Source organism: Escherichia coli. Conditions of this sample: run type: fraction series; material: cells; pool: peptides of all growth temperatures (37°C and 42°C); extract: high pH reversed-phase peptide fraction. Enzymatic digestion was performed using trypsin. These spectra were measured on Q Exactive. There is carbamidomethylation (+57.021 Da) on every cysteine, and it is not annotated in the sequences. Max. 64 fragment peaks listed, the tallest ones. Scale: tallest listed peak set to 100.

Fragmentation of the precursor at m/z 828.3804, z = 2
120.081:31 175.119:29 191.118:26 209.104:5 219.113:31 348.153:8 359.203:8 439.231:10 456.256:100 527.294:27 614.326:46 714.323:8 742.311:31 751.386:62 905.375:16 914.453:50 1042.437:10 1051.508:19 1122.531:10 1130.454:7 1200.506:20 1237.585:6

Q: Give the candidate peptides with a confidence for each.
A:
- FAEADAHYHSAPPSR (prob. 99%)

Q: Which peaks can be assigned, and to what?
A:
120.081  F immonium
175.119  y1
191.118  a2
209.104  int AH
219.113  b2
348.153  b3
359.203  y3
439.231  y4-NH3
456.256  y4
527.294  y5
614.326  y6
714.323  a7
742.311  b7
751.386  y7
905.375  b8
914.453  y8
1042.437  b9
1051.508  y9
1200.506  b11

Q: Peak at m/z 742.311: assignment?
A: The signal at m/z 742.311 is annotated b7: the first 7 residues (FAEADAH), charge 1+.